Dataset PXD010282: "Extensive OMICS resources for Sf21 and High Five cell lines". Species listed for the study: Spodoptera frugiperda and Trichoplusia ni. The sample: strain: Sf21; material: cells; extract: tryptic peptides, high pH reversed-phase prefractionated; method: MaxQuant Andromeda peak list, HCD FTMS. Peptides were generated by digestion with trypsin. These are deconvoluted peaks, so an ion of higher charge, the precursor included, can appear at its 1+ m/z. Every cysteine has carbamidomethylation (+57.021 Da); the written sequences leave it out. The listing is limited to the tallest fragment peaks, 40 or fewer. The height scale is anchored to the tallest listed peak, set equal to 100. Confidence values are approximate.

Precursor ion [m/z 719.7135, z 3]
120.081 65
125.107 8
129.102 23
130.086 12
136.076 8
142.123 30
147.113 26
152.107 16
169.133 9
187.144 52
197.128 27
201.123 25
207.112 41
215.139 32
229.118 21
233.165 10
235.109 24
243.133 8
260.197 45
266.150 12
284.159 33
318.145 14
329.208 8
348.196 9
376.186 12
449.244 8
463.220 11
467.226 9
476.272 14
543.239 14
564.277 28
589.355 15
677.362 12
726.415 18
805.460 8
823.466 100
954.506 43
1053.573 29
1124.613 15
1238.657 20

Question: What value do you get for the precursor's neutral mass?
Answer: The calculation (m/z − 1.00728) × 3 returns 2156.119 Da.

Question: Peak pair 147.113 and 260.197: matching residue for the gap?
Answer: The step is 113.084; leucine or isoleucine (L/I) has residue mass 113.084 and matches it.

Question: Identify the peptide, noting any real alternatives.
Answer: LTSFLDLENAVMPHLTDLK
Estimated probability: 0.99

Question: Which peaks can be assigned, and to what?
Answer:
* 120.081 = immonium F
* 129.102 = y(1)-H2O
* 130.086 = y(1)-NH3
* 147.113 = y(1)
* 187.144 = a(2)
* 197.128 = b(2)-H2O
* 201.123 = int(LD-CO)
* 207.112 = int(SF-CO)
* 215.139 = b(2)
* 229.118 = int(LD)
* 235.109 = int(SF)
* 243.133 = int(LE)
* 260.197 = y(2)
* 284.159 = b(3)-H2O
* 376.186 = int(FLD)
* 463.220 = int(SFLD)
* 467.226 = int(HLTD)
* 476.272 = y(4)
* 564.277 = int(PHLTD)
* 589.355 = y(5)
* 677.362 = int(PHLTDL)
* 726.415 = y(6)
* 805.460 = y(7)-H2O
* 823.466 = y(7)
* 954.506 = y(8)
* 1053.573 = y(9)
* 1124.613 = y(10)
* 1238.657 = y(11)